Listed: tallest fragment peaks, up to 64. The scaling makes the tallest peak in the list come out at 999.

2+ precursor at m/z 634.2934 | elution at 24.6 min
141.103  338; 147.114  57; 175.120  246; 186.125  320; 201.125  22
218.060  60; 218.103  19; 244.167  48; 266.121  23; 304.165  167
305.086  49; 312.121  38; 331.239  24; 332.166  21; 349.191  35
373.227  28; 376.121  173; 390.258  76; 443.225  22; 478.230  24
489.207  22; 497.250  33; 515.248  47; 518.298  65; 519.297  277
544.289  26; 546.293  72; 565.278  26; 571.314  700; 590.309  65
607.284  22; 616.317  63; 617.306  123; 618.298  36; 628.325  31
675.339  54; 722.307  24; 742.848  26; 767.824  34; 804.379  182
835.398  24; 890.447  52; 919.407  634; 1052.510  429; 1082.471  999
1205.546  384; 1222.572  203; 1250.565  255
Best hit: K(+57.02)YDEELEER
Est. probability: 0.70
Also possible: (+57.02)-KYDEELEER 0.20
These differ only in where the modification sits.
Organism: Homo sapiens
Assignments (top candidate):
mz,ion
175.12,y1+
304.17,y2+
332.17,b2-NH3+
349.19,b2+
546.29,y4+
675.34,y5+
722.31,b5+
804.38,y6+
835.40,b6+
919.41,y7+
1082.47,y8+

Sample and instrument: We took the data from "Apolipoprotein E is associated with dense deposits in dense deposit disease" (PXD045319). The sample material stems from Homo sapiens. Experimental condition: material: laser-microdissected glomeruli (FFPE kidney biopsy); clinical group: C3 glomerulonephritis. Digestion: trypsin.